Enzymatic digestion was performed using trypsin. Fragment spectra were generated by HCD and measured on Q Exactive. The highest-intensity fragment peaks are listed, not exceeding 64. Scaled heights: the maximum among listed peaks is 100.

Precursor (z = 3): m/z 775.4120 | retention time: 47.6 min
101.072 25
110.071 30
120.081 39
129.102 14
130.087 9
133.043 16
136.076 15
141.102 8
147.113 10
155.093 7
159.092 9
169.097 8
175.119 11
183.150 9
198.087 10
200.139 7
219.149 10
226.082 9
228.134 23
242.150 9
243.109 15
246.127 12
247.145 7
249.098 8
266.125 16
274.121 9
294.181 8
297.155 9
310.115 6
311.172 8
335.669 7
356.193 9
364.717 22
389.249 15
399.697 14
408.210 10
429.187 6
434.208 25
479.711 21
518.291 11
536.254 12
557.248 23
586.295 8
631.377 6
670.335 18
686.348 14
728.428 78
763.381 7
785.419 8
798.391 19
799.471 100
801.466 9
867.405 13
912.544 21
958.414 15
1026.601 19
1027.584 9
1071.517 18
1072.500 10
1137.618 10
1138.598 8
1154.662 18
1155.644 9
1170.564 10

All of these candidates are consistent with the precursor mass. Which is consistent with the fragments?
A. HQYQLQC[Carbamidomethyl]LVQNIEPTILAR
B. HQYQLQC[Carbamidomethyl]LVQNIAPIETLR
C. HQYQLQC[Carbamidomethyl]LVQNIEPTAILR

HQYQLQC[Carbamidomethyl]LVQNIAPIETLR, choice B. For the b and y ions, the match counts are 18 for A, 23 for B and 18 for C.

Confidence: very high
Assigned peaks: 799.471 -> y7, 728.428 -> y6, 110.071 -> immonium H, 101.072 -> immonium Q, 228.134 -> internal VQ, 557.248 -> b4, 364.717 -> y6++, 479.711 -> b7++, 912.544 -> y8, 1026.601 -> y9, 798.391 -> b6, 1154.662 -> y10, 1071.517 -> b8, 670.335 -> b5, 266.125 -> b2, 133.043 -> immonium C(cam), 389.249 -> y3, 243.109 -> internal QN, 958.414 -> b7, 136.076 -> immonium Y, 399.697 -> b6++, 536.254 -> b8++, 246.127 -> internal C[Carbamidomethyl]L-CO, 175.119 -> y1, 518.291 -> y4, 1137.618 -> y10-NH3, 1170.564 -> b9, 356.193 -> internal QNI, 274.121 -> internal C[Carbamidomethyl]L, 242.150 -> internal QL, 249.098 -> b2-NH3, 141.102 -> internal AP-CO, 169.097 -> internal AP, 335.669 -> b5++, 763.381 -> b12++, 200.139 -> internal VQ-CO, 631.377 -> y5, 429.187 -> b3